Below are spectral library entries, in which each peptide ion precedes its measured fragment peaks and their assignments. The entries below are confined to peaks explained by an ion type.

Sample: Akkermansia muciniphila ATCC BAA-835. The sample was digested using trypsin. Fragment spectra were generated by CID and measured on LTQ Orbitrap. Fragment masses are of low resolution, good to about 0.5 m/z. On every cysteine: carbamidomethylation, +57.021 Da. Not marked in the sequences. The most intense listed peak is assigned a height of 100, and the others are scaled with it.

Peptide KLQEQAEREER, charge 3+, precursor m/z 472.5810
304.15 (13%) "y(2)"
433.15 (3%) "y(3)"
459.46 (17%) "y(7)(2+)"
499.29 (8%) "b(4)"
523.94 (3%) "y(8)(2+)"
557.00 (18%) "b(9)(2+)"
579.04 (9%) "y(9)-H2O(2+)"
587.98 (59%) "y(9)(2+)"
621.28 (7%) "b(10)(2+)"
644.59 (100%) "y(10)(2+)"
Confidence in the match: confident

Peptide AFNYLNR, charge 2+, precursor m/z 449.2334
175.14 (3%) "y(1)"
191.00 (21%) "a(2)"
218.91 (33%) "b(2)"
289.19 (17%) "y(2)"
333.24 (8%) "b(3)"
340.00 (9%) "y(5)(2+)"
402.22 (30%) "y(3)"
413.79 (8%) "y(6)(2+)"
440.07 (23%) "p-H2O(2+)"
565.37 (27%) "y(4)"
609.09 (17%) "b(5)"
662.35 (6%) "y(5)-NH3"
679.31 (100%) "y(5)"
680.45 (2%) "y(5) iso1"
Confidence in the match: confident

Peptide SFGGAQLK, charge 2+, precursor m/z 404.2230
120.02 (2%) "imm F"
206.99 (45%) "a(2)"
234.87 (38%) "b(2)"
291.93 (3%) "b(3)"
360.65 (3%) "y(7)(2+)"
388.06 (1%) "y(3)"
395.19 (21%) "p-H2O(2+)"
516.40 (4%) "y(5)"
573.21 (100%) "y(6)"
661.23 (3%) "b(7)"
Confidence in the match: confident

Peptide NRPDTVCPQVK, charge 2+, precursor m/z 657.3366
246.03 (4%) "y(2)"
271.21 (11%) "b(2)"
466.22 (4%) "b(4)-NH3"
471.27 (29%) "y(4)"
472.30 (6%) "y(4) iso1"
483.31 (41%) "b(4)"
484.22 (8%) "b(4) iso1"
534.72 (10%) "b(9)(2+)"
584.42 (30%) "b(5) or b(10)(2+)"
614.28 (3%) "y(5)-NH3"
631.36 (14%) "y(5)"
648.71 (58%) "p-H2O(2+)"
683.35 (27%) "b(6)"
684.37 (8%) "b(6) iso1"
730.40 (4%) "y(6)"
826.43 (7%) "b(7)-NH3"
831.27 (35%) "y(7)"
832.45 (16%) "y(7) iso1"
843.31 (100%) "b(7)"
844.35 (31%) "b(7) iso1"
1043.34 (35%) "y(9)"
1044.38 (14%) "y(9) iso1"
1068.44 (34%) "b(9)"
1069.50 (12%) "b(9) iso1"
1139.51 (4%) "a(10)"
1167.41 (32%) "b(10)"
1168.38 (20%) "b(10) iso1"
Confidence in the match: confident

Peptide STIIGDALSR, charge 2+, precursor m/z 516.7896
175.01 (14%) "y(1)"
262.18 (17%) "y(2)"
283.95 (32%) "b(3)-H2O"
375.30 (11%) "y(3)"
414.97 (67%) "b(4)"
416.10 (7%) "b(4) iso1"
422.78 (82%) "y(8)(2+)"
454.18 (31%) "b(5)-H2O"
473.27 (16%) "y(9)(2+)"
507.62 (97%) "p-H2O(2+)"
561.38 (12%) "y(5)"
618.29 (87%) "y(6)"
640.45 (8%) "b(7)-H2O"
658.15 (16%) "b(7)"
731.29 (100%) "y(7)"
732.41 (15%) "y(7) iso1"
771.36 (18%) "b(8)"
772.45 (8%) "b(8) iso1"
844.52 (18%) "y(8)"
Confidence in the match: confident

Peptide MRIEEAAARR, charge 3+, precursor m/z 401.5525
158.05 (5%) "y(1)-NH3"
175.17 (64%) "y(1)"
271.08 (10%) "b(2)-NH3"
272.69 (100%) "y(5)(2+)"
288.30 (4%) "b(2)"
314.11 (18%) "y(2)-NH3"
337.10 (20%) "y(6)(2+)"
365.50 (12%) "b(6)(2+)"
383.15 (36%) "b(3)-H2O"
385.32 (19%) "y(3)-NH3"
392.25 (19%) "b(7)-H2O(2+)"
395.87 (10%) "p-H2O(3+)"
456.22 (9%) "y(4)-NH3"
458.42 (25%) "y(8)(2+)"
473.43 (6%) "y(4)"
514.83 (26%) "b(9)(2+)"
659.35 (49%) "b(5)"
730.31 (12%) "b(6)"
Confidence in the match: confident